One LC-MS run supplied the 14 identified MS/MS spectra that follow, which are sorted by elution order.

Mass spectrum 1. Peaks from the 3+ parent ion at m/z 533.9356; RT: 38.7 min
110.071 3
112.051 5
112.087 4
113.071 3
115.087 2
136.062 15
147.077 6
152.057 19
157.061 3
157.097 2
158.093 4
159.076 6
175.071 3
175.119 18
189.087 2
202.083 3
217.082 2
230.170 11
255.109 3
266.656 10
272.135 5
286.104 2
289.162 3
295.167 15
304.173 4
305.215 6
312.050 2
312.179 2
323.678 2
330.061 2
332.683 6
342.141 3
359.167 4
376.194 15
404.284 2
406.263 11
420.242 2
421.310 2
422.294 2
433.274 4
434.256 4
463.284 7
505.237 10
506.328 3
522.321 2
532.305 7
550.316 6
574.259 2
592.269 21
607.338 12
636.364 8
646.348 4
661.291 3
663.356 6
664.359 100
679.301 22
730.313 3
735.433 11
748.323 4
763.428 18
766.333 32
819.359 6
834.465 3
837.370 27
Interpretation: [TMTpro]-TGSGGVASSSESNR - 99%
Ion assignments: 112.09 R-NH3 immonium, 147.08 int(SS-CO), 157.06 int(SS-H2O), 157.10 int(GV), 158.09 y(1)-NH3, 159.08 int(AS), 175.07 int(SS), 175.12 y(1), 189.09 int(SE-CO), 202.08 int(SN), 217.08 int(SE), 272.14 y(2)-NH3, 289.16 y(2), 305.22 whole tag, 359.17 y(3)-NH3, 376.19 y(3), 406.26 b(1), 463.28 b(2), 505.24 y(4), 522.32 a(3), 532.31 b(3)-H2O, 550.32 b(3), 574.26 y(5)-H2O, 592.27 y(5), 607.34 b(4), 636.36 a(5), 646.35 b(5)-H2O, 661.29 y(6)-H2O, 664.36 b(5), 679.30 y(6), 735.43 a(6), 748.32 y(7)-H2O, 763.43 b(6), 766.33 y(7), 819.36 y(8)-H2O, 834.47 b(7), 837.37 y(8)

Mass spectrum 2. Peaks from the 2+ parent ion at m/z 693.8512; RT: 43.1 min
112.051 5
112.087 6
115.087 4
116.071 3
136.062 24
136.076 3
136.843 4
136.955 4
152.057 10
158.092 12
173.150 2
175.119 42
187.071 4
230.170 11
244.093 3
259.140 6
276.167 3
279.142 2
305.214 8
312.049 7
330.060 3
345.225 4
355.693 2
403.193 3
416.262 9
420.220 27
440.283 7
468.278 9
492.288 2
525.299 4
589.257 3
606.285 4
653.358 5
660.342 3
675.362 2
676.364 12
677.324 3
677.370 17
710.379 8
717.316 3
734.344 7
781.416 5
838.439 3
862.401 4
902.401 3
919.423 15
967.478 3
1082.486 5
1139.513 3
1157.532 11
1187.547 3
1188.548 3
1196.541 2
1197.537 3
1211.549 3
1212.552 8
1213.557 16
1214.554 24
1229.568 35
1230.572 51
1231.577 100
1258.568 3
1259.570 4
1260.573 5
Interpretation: [TMTpro]-YGQGAGEGSTR - 99%
Ion assignments: 112.09 R-NH3 immonium, 136.08 Y immonium, 158.09 y(1)-NH3, 175.12 y(1), 244.09 int(GEG), 259.14 y(2)-NH3, 276.17 y(2), 305.21 whole tag, 403.19 y(4)-NH3, 420.22 y(4), 440.28 a(1), 468.28 b(1), 525.30 b(2), 589.26 y(6)-NH3, 606.29 y(6), 653.36 b(3), 677.32 y(7), 710.38 b(4), 717.32 y(8)-NH3, 734.34 y(8), 781.42 b(5), 838.44 b(6), 862.40 y(9), 902.40 y(10)-NH3, 919.42 y(10), 967.48 b(7)

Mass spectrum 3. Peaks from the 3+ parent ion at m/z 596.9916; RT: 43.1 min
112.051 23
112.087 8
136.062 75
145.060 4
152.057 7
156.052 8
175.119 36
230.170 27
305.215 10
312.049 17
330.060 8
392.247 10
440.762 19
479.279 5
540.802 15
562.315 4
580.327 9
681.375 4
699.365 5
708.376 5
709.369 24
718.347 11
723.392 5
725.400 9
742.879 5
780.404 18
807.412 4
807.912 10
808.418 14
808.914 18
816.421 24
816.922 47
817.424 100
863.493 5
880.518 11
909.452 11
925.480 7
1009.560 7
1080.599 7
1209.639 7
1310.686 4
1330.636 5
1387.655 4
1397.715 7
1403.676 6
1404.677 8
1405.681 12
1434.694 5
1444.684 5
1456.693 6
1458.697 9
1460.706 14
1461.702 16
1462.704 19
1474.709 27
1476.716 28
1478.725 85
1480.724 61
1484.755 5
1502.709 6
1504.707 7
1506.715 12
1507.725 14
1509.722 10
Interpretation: [TMTpro]-SSTEAEGSK[TMTpro]ER - 99%
Ion assignments: 112.09 R-NH3 immonium, 175.12 y(1), 305.22 whole tag, 392.25 b(1), 440.76 y(5)^2+, 479.28 b(2), 540.80 y(7)^2+, 562.32 b(3)-H2O, 580.33 b(3), 681.38 a(4), 699.37 y(10)^2+, 709.37 b(4), 780.40 b(5), 863.49 y(5)-NH3, 880.52 y(5), 909.45 b(6), 1009.56 y(6), 1080.60 y(7), 1209.64 y(8), 1310.69 y(9), 1397.72 y(10)

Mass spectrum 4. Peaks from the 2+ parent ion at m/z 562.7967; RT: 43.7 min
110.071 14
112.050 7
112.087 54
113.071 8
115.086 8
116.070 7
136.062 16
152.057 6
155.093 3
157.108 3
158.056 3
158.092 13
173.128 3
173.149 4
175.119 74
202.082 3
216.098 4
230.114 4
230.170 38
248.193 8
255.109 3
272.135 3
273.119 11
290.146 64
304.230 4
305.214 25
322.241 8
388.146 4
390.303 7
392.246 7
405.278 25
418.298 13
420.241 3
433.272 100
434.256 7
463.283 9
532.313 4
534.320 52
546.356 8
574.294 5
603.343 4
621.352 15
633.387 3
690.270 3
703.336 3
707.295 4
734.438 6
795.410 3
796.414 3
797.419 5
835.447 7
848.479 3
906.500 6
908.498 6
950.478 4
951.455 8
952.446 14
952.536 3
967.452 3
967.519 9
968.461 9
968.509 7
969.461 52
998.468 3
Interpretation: [TMTpro]-IQSSDDR - 99%
Ion assignments: 112.09 R-NH3 immonium, 157.11 y(1)-H2O, 158.09 y(1)-NH3, 175.12 y(1), 272.14 y(2)-H2O, 273.12 y(2)-NH3, 290.15 y(2), 305.21 whole tag, 388.15 y(3)-NH3, 390.30 a(1), 418.30 b(1), 546.36 b(2), 633.39 b(3), 690.27 y(6)-NH3, 707.30 y(6), 835.45 b(5), 950.48 b(6)

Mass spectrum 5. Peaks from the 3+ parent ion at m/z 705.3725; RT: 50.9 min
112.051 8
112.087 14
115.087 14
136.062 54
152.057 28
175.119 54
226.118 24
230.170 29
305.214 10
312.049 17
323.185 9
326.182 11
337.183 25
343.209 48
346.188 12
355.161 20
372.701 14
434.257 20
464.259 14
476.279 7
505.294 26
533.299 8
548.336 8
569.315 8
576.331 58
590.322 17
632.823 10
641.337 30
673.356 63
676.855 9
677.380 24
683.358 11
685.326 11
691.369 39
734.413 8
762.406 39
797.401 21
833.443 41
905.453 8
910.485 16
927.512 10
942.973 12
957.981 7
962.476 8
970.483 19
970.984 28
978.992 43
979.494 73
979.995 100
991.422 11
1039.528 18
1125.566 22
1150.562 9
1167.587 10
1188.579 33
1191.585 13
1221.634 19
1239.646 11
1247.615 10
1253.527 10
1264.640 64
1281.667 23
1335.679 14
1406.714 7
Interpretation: [TMTpro]-GGGGGTAAPQELNNSRPAR - 99%
Ion assignments: 112.09 R-NH3 immonium, 175.12 y(1), 226.12 int(PQ), 305.21 whole tag, 326.18 y(3)-NH3, 343.21 y(3), 355.16 int(PQE), 464.26 y(8)^2+, 476.28 b(3), 533.30 b(4), 569.32 y(5)-NH3, 590.32 b(5), 632.82 y(11)-NH3^2+, 641.34 y(11)^2+, 673.36 b(6)-H2O, 676.86 y(12)^2+, 683.36 y(6)-NH3, 691.37 b(6), 734.41 a(7), 762.41 b(7), 797.40 y(7)-NH3, 833.44 b(8), 910.49 y(8)-NH3, 927.51 y(8), 1039.53 y(9)-NH3, 1167.59 y(10)-NH3, 1264.64 y(11)-NH3, 1281.67 y(11), 1335.68 y(12)-NH3, 1406.71 y(13)-NH3

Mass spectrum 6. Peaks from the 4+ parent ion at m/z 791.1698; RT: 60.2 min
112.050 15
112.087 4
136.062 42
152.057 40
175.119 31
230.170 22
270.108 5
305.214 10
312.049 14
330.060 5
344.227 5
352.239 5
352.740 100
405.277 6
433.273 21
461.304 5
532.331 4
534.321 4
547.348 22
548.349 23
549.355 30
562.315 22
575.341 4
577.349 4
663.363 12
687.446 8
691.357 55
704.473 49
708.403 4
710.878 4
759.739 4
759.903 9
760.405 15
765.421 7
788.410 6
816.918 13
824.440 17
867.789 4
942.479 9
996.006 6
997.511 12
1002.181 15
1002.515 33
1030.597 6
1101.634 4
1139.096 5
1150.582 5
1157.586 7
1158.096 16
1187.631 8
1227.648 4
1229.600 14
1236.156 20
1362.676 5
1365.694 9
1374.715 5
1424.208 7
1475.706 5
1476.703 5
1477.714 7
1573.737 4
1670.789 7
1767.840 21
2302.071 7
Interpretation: [TMTpro]-QEEPPPGPQRPDQSAAAAGPGDPK[TMTpro]R - 90%
Ion assignments: 112.09 R-NH3 immonium, 175.12 y(1), 270.11 int(PGD), 305.21 whole tag, 344.23 y(3)-NH3^2+, 352.74 y(3)^2+, 405.28 a(1), 433.27 b(1), 534.32 a(2), 562.32 b(2), 663.36 a(3), 687.45 y(3)-NH3, 691.36 b(3), 704.47 y(3), 710.88 b(10)^2+, 759.74 y(20)^3+, 765.42 y(13)^2+, 788.41 b(4), 816.92 b(12)^2+, 824.44 y(22)^3+, 1030.60 y(7), 1101.63 y(8), 1139.10 y(20)^2+, 1187.63 y(21)^2+, 1227.65 y(22)-NH3^2+, 1229.60 b(22)^2+, 1236.16 y(22)^2+

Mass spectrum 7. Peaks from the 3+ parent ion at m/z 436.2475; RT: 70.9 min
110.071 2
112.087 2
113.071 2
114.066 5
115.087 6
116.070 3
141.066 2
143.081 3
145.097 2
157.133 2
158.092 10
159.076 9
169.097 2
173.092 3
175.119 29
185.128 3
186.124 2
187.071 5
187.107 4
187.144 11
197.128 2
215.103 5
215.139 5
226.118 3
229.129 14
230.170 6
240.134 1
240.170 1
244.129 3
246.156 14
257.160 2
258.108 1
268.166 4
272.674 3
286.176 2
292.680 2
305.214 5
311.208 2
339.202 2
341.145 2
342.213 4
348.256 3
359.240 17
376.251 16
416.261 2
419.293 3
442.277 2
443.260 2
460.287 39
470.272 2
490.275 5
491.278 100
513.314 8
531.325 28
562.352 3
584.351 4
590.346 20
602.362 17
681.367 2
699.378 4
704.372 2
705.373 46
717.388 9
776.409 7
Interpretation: [TMTpro]-ADVDAATLAR - 99%
Ion assignments: 112.09 R-NH3 immonium, 115.09 int(AA-CO), 143.08 int(AA), 145.10 int(AT-CO), 157.13 int(LA-CO), 158.09 y(1)-NH3, 159.08 int(DA-CO), 173.09 int(AT), 175.12 y(1), 185.13 int(LA), 187.07 int(DA), 187.11 int(DV-CO), 187.14 int(TL-CO), 197.13 int(TL-H2O), 215.10 int(DV), 215.14 int(TL), 226.12 int(AAT-H2O), 229.13 y(2)-NH3, 244.13 int(AAT), 246.16 y(2), 257.16 y(5)-H2O^2+, 258.11 int(DAA), 268.17 int(ATL-H2O), 286.18 int(ATL), 292.68 y(6)-H2O^2+, 305.21 whole tag, 342.21 y(3)-NH3, 348.26 a(1), 359.24 y(3), 376.25 b(1), 442.28 y(4)-H2O, 443.26 y(4)-NH3, 460.29 y(4), 491.28 b(2), 513.31 y(5)-H2O, 531.33 y(5), 562.35 a(3), 584.35 y(6)-H2O, 590.35 b(3), 602.36 y(6), 699.38 y(7)-H2O, 705.37 b(4), 717.39 y(7), 776.41 b(5)

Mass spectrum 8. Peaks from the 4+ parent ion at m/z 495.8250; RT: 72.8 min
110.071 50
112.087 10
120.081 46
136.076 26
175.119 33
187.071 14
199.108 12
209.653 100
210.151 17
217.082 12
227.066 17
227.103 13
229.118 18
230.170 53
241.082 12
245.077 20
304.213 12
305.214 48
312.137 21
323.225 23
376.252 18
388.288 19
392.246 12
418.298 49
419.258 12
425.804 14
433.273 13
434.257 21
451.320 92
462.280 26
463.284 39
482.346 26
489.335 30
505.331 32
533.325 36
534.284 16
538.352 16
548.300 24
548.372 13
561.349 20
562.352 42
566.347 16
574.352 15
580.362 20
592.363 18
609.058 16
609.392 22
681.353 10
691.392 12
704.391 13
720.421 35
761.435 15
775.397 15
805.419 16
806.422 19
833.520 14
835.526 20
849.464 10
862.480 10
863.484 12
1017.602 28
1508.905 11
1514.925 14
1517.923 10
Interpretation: [TMTpro]-K[TMTpro]LLPPSEK[TMTpro]R - 90%
Ion assignments: 112.09 R-NH3 immonium, 175.12 y(1), 304.21 y(2)^2+, 305.21 whole tag, 425.80 b(2)^2+, 482.35 b(3)^2+, 1017.60 y(6)

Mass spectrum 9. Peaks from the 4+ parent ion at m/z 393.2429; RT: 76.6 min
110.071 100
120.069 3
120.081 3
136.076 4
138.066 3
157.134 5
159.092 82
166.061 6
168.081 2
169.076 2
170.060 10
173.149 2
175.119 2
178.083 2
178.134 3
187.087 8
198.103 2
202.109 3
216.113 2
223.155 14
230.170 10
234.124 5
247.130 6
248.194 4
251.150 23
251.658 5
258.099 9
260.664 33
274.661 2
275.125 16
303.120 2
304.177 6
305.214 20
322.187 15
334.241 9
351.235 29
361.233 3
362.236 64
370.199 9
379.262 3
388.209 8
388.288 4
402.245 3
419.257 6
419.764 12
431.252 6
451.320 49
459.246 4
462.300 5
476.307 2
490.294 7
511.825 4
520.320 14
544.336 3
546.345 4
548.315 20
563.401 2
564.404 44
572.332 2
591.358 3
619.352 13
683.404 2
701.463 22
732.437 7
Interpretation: [TMTpro]-GWALHHLK[TMTpro] - 99%
Ion assignments: 110.07 H immonium, 159.09 W immonium, 223.16 int(LH-CO), 247.13 int(HH-CO), 251.15 int(LH), 275.13 int(HH), 305.21 whole tag, 322.19 int(ALH), 334.24 a(1), 351.24 y(3)^2+, 362.24 b(1), 388.21 int(LHH), 419.76 y(4)^2+, 451.32 y(1), 459.25 int(ALHH), 476.31 y(5)^2+, 511.83 y(6)^2+, 520.32 a(2), 548.32 b(2), 564.40 y(2), 591.36 a(3), 619.35 b(3), 701.46 y(3), 732.44 b(4)

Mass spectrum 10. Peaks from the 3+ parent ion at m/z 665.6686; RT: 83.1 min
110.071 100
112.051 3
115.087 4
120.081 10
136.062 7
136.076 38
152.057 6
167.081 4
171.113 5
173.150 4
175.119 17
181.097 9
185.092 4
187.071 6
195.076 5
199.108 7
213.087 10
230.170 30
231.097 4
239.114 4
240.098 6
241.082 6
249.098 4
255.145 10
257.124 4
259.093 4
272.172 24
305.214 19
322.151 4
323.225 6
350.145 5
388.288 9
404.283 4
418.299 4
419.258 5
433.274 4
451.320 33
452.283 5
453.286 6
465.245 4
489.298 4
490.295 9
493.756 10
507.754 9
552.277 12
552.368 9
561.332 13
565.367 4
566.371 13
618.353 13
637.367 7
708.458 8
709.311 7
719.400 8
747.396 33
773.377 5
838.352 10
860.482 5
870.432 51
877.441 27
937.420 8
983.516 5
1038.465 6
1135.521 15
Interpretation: [TMTpro]-NAAGELPTVEC[Carbamidomethyl]YNPR - 99%
Ion assignments: 136.08 Y immonium, 175.12 y(1), 255.15 y(2)-NH3, 272.17 y(2), 305.21 whole tag, 419.26 b(1), 490.30 b(2), 561.33 b(3), 618.35 b(4), 709.31 y(5), 719.40 a(5), 747.40 b(5), 838.35 y(6), 860.48 b(6), 937.42 y(7), 1038.47 y(8), 1135.52 y(9)
Looks chimeric with: [TMTpro]-C[Carbamidomethyl]SLPDHLPSVGEEPR/3 at m/z 666.34, with 552.28 b(2), 773.38 y(7), 870.43 y(8), 877.44 b(5), 983.52 y(9)

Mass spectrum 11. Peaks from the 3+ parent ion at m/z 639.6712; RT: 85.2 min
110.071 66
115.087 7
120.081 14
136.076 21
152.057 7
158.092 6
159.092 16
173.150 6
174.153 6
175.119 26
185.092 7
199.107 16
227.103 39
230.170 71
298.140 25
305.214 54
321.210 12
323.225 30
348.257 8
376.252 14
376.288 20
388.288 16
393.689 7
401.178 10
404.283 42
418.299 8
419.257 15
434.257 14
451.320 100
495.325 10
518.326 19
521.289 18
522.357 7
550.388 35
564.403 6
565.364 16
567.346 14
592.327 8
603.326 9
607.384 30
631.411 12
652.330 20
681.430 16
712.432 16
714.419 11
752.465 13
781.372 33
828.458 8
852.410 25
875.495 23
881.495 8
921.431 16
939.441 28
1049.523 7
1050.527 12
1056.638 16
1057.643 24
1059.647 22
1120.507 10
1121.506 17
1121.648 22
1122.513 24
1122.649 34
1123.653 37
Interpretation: [TMTpro]-ESMEASPEAMVK[TMTpro] - 99%
Ion assignments: 298.14 int(PEA), 305.21 whole tag, 434.26 b(1), 451.32 y(1), 521.29 b(2), 550.39 y(2), 652.33 b(3), 681.43 y(3), 752.47 y(4), 781.37 b(4), 852.41 b(5), 921.43 b(6)-H2O, 939.44 b(6)

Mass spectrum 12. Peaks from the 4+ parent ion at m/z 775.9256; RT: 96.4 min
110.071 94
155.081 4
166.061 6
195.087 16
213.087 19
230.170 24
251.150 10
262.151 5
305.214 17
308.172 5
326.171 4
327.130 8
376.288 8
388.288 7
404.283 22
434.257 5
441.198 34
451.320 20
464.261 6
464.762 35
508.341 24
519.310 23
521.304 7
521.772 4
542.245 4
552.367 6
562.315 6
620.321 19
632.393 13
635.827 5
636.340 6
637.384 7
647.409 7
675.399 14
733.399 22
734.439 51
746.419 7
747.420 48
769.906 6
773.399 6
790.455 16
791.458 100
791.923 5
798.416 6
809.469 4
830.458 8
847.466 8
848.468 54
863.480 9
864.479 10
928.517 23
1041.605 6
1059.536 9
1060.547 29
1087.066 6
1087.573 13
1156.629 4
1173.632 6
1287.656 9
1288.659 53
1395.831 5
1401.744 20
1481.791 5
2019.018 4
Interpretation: [TMTpro]-EADLPDNITNEK[TMTpro]TEIEQTK[TMTpro] - 90%
Ion assignments: 305.21 whole tag, 434.26 b(1), 451.32 y(1), 552.37 y(2), 620.32 b(3), 733.40 b(4), 791.46 y(4)-H2O, 809.47 y(4), 830.46 b(5), 1059.54 b(7)

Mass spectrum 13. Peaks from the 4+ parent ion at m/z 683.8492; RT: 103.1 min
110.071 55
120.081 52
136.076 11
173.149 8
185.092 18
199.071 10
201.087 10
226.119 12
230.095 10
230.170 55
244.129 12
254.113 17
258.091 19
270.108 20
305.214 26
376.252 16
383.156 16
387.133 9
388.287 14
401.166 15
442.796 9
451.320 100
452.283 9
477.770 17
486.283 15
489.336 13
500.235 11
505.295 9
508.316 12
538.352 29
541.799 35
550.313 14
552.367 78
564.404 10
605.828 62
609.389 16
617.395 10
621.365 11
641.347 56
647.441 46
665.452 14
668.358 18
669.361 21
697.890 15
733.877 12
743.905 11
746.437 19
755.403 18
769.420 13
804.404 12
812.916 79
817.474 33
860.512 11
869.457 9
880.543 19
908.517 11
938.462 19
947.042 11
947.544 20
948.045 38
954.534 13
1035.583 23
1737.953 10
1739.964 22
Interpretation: [Acetyl]-AASEVAGVVANAPSPPESSSLC[Carbamidomethyl]ASK[TMTpro] - 90%
Ion assignments: 185.09 b(2), 244.13 a(3), 254.11 b(3)-H2O, 305.21 whole tag, 383.16 b(4)-H2O, 401.17 b(4), 451.32 y(1), 500.24 b(5), 538.35 y(2), 609.39 y(3), 733.88 y(11)^2+, 769.42 y(4)

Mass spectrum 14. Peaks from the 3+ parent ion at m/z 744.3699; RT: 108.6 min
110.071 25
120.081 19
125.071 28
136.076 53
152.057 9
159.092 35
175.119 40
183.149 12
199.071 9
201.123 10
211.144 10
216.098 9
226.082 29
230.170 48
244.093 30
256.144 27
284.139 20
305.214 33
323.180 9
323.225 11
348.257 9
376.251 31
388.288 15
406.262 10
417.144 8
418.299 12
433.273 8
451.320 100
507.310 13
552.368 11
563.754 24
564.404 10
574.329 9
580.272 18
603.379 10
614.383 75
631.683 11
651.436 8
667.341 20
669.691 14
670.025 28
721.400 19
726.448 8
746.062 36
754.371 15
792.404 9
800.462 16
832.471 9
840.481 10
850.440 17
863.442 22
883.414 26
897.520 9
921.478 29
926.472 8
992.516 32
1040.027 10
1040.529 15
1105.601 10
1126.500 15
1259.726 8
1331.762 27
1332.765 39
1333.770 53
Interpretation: [TMTpro]-TTC[Carbamidomethyl]SENELAAEFTNAIR - 99%
Ion assignments: 120.08 F immonium, 175.12 y(1), 305.21 whole tag, 406.26 b(1), 507.31 b(2), 574.33 y(5), 667.34 b(3), 721.40 y(6), 754.37 b(4), 850.44 y(7), 883.41 b(5), 921.48 y(8), 992.52 y(9), 1105.60 y(10), 1126.50 b(7)

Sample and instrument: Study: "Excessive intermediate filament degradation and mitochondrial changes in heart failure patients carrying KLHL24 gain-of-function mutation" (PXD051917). Taxon: Homo sapiens. Cardiomyocytes were lysed in SDS, reduced, alkylated, digested with trypsin, labelled with TMTpro, pooled and split into 20 high-pH fractions. FFPE heart tissue was digested label-free. Both were run on nanoLC C18 with Orbitrap Exploris 480 DDA. Proteins were cut into peptides with trypsin. Peptides were fragmented with HCD and the spectra were recorded on Orbitrap Exploris 480.